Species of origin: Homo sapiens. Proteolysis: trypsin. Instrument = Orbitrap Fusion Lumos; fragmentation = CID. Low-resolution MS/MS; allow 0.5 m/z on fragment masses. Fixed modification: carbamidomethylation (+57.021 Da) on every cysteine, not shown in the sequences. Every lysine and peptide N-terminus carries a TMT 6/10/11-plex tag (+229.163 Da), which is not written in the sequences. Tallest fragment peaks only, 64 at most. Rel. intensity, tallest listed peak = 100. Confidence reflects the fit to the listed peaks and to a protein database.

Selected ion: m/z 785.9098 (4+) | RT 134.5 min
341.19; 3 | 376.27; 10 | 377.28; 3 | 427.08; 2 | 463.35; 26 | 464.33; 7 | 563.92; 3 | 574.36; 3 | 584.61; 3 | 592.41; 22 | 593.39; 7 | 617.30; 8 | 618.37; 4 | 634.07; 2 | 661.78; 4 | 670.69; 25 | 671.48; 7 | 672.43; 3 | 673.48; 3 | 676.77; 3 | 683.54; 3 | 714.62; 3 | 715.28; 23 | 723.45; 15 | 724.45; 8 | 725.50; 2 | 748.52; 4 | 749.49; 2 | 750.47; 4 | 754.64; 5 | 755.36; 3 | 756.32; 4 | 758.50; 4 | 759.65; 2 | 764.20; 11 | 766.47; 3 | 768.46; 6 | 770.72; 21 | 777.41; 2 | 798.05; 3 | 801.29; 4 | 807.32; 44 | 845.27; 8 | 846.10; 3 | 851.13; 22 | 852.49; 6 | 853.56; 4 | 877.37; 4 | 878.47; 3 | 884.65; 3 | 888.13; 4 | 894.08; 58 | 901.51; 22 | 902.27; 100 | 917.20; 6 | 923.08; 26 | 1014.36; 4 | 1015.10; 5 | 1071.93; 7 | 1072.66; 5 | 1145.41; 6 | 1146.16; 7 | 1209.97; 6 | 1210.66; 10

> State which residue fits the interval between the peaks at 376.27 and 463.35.
The gap is 87.08, which matches serine (S), residue mass 87.03.

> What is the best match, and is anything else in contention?
TANSHLSNLVLHGDIPQDFEMESK [very high]

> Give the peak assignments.
376.27 [y1 +K], 463.35 [y2 +S], 592.41 [y3 +E], 723.45 [y4 +M], 852.49 [y5 +E], 845.27 [b14^2], 901.51 [b15^2 +I], 574.36 [y3-18], 670.69 [y9^2 or b17-18^3], 377.28 [y1 iso1], 464.33 [y2 iso1], 593.39 [y3 iso1], 724.45 [y4 iso1]

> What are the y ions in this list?
y1, y2, y3, y4 and y5.

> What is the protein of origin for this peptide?
Ubiquitin carboxyl-terminal hydrolase 16 (USP16, Q9Y5T5), residues 767 to 790.

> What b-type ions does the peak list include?
b14 and b15.